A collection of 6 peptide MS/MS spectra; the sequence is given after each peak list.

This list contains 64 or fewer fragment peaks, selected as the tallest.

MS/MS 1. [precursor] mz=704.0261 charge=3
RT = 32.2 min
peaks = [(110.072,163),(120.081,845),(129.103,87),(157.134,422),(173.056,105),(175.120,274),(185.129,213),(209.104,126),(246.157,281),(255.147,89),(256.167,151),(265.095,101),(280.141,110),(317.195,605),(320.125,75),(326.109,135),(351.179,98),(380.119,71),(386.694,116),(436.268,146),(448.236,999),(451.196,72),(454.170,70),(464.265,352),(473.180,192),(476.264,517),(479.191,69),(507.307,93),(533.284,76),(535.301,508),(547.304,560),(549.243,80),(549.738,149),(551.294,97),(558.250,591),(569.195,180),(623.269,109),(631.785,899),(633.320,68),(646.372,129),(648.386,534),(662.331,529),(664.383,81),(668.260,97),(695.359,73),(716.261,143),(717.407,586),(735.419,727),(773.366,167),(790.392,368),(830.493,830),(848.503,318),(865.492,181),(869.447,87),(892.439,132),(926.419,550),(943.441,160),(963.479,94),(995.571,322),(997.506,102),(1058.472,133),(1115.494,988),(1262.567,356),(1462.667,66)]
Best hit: AIAAHALSIFGDH(ox)QDVMAAR, confident
Assignments:
- y1, 175.120
- y2, 246.157
- y3, 317.195
- y4, 448.236
- y5, 547.304
- y6, 662.331
- y7, 790.392
- y8, 943.441
- y9, 1058.472
- y10, 1115.494
- y10^2, 558.250
- y11, 1262.567
- y11^2, 631.785
- y16^2, 892.439
- y18^2, 963.479
- b2, 185.129
- b3, 256.167
- b5, 464.265
- b6, 535.301
- b7, 648.386
- b8, 735.419
- b9, 848.503
- b10, 995.571
- y7-NH3, 773.366
- y7-H2O^2, 386.694
- y8-NH3, 926.419
- y10-H2O^2, 549.243
- y10-NH3^2, 549.738
- y11-NH3^2, 623.269
- b8-H2O, 717.407
- b9-H2O, 830.493
- a2, 157.134
- a5, 436.268
- a6, 507.307
- int(GD), 173.056
- int(AH), 209.104
- int(AAH), 280.141
- int(FGD), 320.125
- int(GDH(ox)), 326.109
- int(AAHA), 351.179
- int(GDH(ox)Q), 454.170
- int(FGDH(ox)), 473.180
- Imm-H, 110.072
- Imm-F, 120.081

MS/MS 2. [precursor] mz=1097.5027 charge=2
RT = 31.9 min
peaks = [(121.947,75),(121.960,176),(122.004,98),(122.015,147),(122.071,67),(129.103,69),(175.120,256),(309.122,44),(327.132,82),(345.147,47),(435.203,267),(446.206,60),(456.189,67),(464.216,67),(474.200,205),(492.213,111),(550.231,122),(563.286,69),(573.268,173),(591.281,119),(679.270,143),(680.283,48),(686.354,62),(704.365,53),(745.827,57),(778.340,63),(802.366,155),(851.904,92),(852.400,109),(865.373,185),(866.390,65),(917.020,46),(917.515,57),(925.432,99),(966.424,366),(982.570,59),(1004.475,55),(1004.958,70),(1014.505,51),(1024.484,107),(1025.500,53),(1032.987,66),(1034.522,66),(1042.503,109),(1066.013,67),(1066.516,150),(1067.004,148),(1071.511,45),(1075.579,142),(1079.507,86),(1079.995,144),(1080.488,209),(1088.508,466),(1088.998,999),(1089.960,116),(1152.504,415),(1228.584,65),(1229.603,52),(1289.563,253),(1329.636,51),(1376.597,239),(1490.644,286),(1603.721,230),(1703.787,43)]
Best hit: EGGTFVLNSHWTSVEDMER, confident
Assignments:
- y1, 175.120
- y3, 435.203
- y4, 550.231
- y5, 679.270
- y6, 778.340
- y7, 865.373
- y8, 966.424
- y9, 1152.504
- y10, 1289.563
- y11, 1376.597
- y12, 1490.644
- y12^2, 745.827
- y13, 1603.721
- y13^2, 802.366
- y14^2, 851.904
- y15^2, 925.432
- y17^2, 1004.475
- y18^2, 1032.987
- b4, 345.147
- b5, 492.213
- b6, 591.281
- b7, 704.365
- b10, 1042.503
- b11, 1228.584
- b12, 1329.636
- y11-NH3^2, 680.283
- b4-H2O, 327.132
- b5-H2O, 474.200
- b6-H2O, 573.268
- b7-H2O, 686.354
- b10-H2O, 1024.484
- a5, 464.216
- a6, 563.286
- a10, 1014.505
- precursor-H2O^2, 1088.508
- precursor-NH3^2, 1088.998
- y14^2 isotope, 852.400

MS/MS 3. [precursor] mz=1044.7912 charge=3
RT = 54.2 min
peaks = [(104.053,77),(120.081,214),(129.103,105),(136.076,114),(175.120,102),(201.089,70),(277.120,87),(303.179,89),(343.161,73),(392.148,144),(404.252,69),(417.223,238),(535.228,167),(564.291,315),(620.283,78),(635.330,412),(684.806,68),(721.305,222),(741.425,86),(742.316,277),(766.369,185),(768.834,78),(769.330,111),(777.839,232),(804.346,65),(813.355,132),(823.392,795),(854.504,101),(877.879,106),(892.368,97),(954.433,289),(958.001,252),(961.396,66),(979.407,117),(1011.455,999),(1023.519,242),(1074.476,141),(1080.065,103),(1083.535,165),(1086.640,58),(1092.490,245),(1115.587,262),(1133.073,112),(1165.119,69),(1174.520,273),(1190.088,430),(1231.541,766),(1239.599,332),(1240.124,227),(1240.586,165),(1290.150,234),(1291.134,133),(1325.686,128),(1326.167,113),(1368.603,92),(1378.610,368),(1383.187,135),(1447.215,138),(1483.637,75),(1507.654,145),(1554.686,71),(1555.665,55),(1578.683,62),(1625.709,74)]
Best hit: DGHGPAWGNSLFEDAAEFGYGMGMAFNQR, confident
Assignments:
- y1, 175.120
- y2, 303.179
- y3, 417.223
- y4, 564.291
- y5, 635.330
- y6, 766.369
- y7, 823.392
- y8, 954.433
- y9, 1011.455
- y10, 1174.520
- y11, 1231.541
- y12, 1378.610
- y13, 1507.654
- y14, 1578.683
- b6, 535.228
- b7, 721.305
- b9, 892.368
- b10, 979.407
- b11, 1092.490
- b12^2, 620.283
- b13, 1368.603
- b13^2, 684.806
- b14, 1483.637
- b14^2, 742.316
- b15^2, 777.839
- b16, 1625.709
- b16^2, 813.355
- b17^2, 877.879
- b10-H2O, 961.396
- b11-H2O, 1074.476
- b15-H2O^2, 768.834
- b15-NH3^2, 769.330
- b16-H2O^2, 804.346
- int(AE), 201.089
- int(FE), 277.120
- int(FED), 392.148
- Imm-M, 104.053
- Imm-F, 120.081
- Imm-Y, 136.076

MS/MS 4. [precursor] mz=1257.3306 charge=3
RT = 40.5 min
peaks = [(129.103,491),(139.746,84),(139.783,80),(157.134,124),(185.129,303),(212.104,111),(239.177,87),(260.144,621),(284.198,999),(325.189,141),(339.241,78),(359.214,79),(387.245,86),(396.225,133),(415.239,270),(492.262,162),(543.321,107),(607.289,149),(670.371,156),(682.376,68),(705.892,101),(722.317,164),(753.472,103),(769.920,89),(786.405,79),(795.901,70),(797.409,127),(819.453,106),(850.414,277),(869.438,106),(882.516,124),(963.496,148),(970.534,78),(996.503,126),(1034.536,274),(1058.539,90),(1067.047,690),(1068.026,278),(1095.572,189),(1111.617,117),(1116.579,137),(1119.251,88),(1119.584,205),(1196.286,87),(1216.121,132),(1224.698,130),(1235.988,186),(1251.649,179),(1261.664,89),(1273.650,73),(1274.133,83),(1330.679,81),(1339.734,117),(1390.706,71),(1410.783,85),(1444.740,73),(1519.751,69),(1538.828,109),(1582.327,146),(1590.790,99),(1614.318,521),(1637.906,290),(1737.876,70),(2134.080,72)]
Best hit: ALVMKPIETQLDAQVPNLAFAEENIAIKDDLM(ox)GR, confident
Assignments:
- y4, 492.262
- y5, 607.289
- y6, 722.317
- y7, 850.414
- y8, 963.496
- y9, 1034.536
- y11, 1261.664
- y12, 1390.706
- y13, 1519.751
- y14, 1590.790
- y14^2, 795.901
- y15^2, 869.438
- y19^2, 1067.047
- y20^2, 1116.579
- y22^2, 1216.121
- y23^2, 1273.650
- y26^2, 1444.740
- y29^2, 1614.318
- b2, 185.129
- b3, 284.198
- b4, 415.239
- b7, 753.472
- b8, 882.516
- b10, 1111.617
- b11, 1224.698
- b12, 1339.734
- b12^2, 670.371
- b13, 1410.783
- b13^2, 705.892
- b14, 1538.828
- b14^2, 769.920
- b15, 1637.906
- b15^2, 819.453
- y9-CH4SO, 970.534
- y19-NH3^2, 1058.539
- y29-CH4SO^2, 1582.327
- a2, 157.134
- a4, 387.245
- precursor-CH4SO^3, 1235.988
- precursor-NH3^3, 1251.649
- int(PN), 212.104
- int(MK), 260.144
- int(QVP), 325.189
- int(KPI), 339.241
- int(VMK), 359.214
- int(AQVP), 396.225
- int(PIETQL), 682.376

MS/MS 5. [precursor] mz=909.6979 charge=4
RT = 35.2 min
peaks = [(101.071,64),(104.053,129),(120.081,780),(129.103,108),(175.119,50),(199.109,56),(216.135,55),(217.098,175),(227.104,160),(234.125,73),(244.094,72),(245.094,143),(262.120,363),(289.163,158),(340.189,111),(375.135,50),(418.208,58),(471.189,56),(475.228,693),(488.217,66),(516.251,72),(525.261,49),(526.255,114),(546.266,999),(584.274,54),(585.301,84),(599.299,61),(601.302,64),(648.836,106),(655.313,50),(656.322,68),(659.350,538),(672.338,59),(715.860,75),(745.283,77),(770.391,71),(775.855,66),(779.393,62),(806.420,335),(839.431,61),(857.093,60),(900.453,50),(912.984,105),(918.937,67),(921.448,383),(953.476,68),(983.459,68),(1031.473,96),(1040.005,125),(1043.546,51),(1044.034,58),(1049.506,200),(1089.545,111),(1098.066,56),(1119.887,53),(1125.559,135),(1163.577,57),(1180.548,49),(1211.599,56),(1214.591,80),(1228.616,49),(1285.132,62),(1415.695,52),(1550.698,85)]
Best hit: FNPELADQGKNPFVLESKAPDGTMQDFLAGENR, confident
Assignments:
- y1, 175.119
- y2, 289.163
- y3, 418.208
- y4, 475.228
- y5, 546.266
- y6, 659.350
- y7, 806.420
- y8, 921.448
- y9, 1049.506
- y9^2, 525.261
- y10, 1180.548
- y14, 1550.698
- y14^2, 775.855
- y17^2, 918.937
- y18^2, 983.459
- y19^2, 1040.005
- y22^2, 1211.599
- y31^3, 1125.559
- y32^3, 1163.577
- b2, 262.120
- b4, 488.217
- b5, 601.302
- b6, 672.338
- b11, 1214.591
- b12^2, 656.322
- b14^2, 779.393
- b16^2, 900.453
- b19^2, 1043.546
- b23^2, 1228.616
- y9-H2O^2, 516.251
- b2-NH3, 245.094
- b4-NH3, 471.189
- b5-NH3, 584.274
- b6-NH3, 655.313
- b14-H2O^2, 770.391
- b24-H2O^2, 1285.132
- a2, 234.125
- int(PE-CO), 199.109
- int(SK), 216.135
- int(PE), 227.104
- int(DQ), 244.094
- int(PEL), 340.189
- int(MQD), 375.135
- int(PELAD), 526.255
- Imm-Q, 101.071
- Imm-M, 104.053
- Imm-F, 120.081

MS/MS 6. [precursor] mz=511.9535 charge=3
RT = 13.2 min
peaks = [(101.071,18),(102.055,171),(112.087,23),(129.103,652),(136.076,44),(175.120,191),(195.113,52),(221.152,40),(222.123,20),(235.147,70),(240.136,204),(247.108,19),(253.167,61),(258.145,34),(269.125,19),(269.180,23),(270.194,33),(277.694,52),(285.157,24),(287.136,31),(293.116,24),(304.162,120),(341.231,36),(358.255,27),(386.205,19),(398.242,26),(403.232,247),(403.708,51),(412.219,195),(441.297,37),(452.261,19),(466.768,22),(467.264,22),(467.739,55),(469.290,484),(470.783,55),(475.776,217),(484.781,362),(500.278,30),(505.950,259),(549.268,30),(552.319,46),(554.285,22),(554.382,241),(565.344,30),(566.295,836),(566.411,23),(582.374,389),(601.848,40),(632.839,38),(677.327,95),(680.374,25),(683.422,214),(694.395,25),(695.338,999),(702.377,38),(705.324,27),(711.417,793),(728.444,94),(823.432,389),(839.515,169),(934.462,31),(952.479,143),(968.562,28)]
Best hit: LRAQIEKEYVER, confident
Assignments:
- y1, 175.120
- y2, 304.162
- y3, 403.232
- y4, 566.295
- y5, 695.338
- y6, 823.432
- y6^2, 412.219
- y7, 952.479
- b2, 270.194
- b3, 341.231
- b4, 469.290
- b4^2, 235.147
- b5, 582.374
- b6, 711.417
- b7, 839.515
- b8, 968.562
- b8^2, 484.781
- b11^2, 680.374
- y2-NH3, 287.136
- y3-NH3, 386.205
- y4-NH3, 549.268
- y5-H2O, 677.327
- y6-NH3^2, 403.708
- y7-H2O, 934.462
- y7-H2O^2, 467.739
- b2-NH3, 253.167
- b4-NH3, 452.261
- b5-NH3, 565.344
- b6-NH3, 694.395
- b8-H2O^2, 475.776
- a4, 441.297
- a5, 554.382
- a6, 683.422
- precursor-H2O^3, 505.950
- int(EK-H2O), 240.136
- int(EK), 258.145
- int(EY), 293.116
- Imm-Q, 101.071
- Imm-E, 102.055
- Imm-R-NH3, 112.087
- Imm-Y, 136.076

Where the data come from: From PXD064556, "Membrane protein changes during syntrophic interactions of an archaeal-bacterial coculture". Species in the dataset: Nitratidesulfovibrio vulgaris str. Hildenborough and Methanococcus maripaludis S2. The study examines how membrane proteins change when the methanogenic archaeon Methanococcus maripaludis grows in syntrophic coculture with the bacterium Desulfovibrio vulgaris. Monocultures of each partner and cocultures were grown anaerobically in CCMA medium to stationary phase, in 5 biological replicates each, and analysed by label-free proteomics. Proteolytic enzyme: trypsin. MS/MS on Orbitrap Exploris 480, fragmentation by HCD.